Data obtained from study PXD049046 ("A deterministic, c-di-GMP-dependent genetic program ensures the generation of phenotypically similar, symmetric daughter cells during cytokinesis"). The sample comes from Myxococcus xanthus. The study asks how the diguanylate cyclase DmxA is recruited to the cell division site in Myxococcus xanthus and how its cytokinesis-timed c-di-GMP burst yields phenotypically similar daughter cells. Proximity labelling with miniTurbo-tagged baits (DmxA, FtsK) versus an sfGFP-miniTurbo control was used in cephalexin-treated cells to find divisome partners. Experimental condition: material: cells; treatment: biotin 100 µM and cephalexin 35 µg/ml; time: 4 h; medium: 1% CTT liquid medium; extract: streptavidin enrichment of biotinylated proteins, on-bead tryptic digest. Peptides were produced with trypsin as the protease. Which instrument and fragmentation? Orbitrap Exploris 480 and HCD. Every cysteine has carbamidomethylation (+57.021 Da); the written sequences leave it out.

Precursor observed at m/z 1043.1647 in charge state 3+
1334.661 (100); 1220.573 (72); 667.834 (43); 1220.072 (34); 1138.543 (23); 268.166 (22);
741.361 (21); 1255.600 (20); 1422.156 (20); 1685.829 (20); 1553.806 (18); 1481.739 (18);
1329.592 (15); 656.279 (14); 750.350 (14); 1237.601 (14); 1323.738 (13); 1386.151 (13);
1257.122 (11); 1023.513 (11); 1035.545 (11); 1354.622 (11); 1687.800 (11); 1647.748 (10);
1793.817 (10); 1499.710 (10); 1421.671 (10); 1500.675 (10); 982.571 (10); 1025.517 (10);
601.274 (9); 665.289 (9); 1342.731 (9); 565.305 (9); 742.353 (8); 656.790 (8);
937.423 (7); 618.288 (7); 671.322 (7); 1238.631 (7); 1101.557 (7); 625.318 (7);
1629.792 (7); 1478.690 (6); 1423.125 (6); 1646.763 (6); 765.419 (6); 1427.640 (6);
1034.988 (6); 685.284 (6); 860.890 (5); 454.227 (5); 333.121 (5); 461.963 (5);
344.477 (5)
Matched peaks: 565.305: y4; 765.419: y6 +SL; 1023.513: y8 +EE; 1138.543: y9 +D; 1237.601: y10 +V; 1334.661: y11 +P; 667.834: y11++; 1481.739: y12 +F; 741.361: y12++; 1685.829: y14 +GF; 1220.072: y21++; 1255.600: y22++ +A; 1386.151: y24++ +NM(+15.99); 1421.671: y25++ +A; 618.288: b6; 937.423: b9 +APE(+21.98); 1329.592: b13; 1499.710: b15 +IG; 1646.763: b16 +F; 1793.817: b17 +F; 1220.573: y10-NH3; 268.166: b3-H2O; 454.227: b5-NH3; 601.274: b6-NH3; 671.322: b7-H2O; 333.121: ANM(+15.99) internal
Best match: ATIANM(+15.99)APEYGATIGFFPVDEESLNYLR + a sodium ion in place of a proton (+21.982 Da) (site open)
Confidence in the match: 90%